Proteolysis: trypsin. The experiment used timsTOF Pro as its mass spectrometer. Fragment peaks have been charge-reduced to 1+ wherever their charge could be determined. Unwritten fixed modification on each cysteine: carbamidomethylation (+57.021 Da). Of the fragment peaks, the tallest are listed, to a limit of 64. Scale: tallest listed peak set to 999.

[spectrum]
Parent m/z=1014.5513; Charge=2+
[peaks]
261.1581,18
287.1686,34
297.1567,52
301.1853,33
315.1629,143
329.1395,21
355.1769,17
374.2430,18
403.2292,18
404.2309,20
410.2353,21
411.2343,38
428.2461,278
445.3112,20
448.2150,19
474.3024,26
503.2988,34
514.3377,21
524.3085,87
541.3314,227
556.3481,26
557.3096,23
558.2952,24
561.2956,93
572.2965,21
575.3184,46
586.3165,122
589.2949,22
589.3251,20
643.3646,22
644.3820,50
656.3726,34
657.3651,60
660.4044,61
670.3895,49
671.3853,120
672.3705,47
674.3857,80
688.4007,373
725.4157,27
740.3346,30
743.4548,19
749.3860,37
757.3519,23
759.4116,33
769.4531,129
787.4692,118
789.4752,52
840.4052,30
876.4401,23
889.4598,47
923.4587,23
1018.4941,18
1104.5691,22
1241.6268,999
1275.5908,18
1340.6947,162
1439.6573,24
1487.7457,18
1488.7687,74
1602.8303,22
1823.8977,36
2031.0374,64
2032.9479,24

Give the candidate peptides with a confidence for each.
* NTVILFVPQQEAWVVER (99%)

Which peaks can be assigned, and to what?
1241.6268: y10, 688.4007: b6, 428.2461: b4, 541.3314: b5, 1340.6947: b12, 315.1629: b3, 769.4531: b7-H2O, 671.3853: b6-NH3, 787.4692: b7, 524.3085: b5-NH3, 660.4044: a6, 297.1567: b3-H2O, 670.3895: b6-H2O, 287.1686: a3, 759.4116: y6, 740.3346: internal-PQQEAW, 410.2353: b4-H2O, 261.1581: internal-LF, 374.2430: internal-ILF, 1487.7457: y12, 403.2292: y3

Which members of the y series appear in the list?
y3, y6, y10 and y12.

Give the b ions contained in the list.
b3, b4, b5, b6, b7 and b12.

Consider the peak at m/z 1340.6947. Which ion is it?
m/z 1340.6947 represents b12, namely the first 12 residues (NTVILFVPQQEA), charge 1+.

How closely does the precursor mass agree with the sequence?
Calculation gives m/z 1014.5493, hence an error of +2.0 ppm.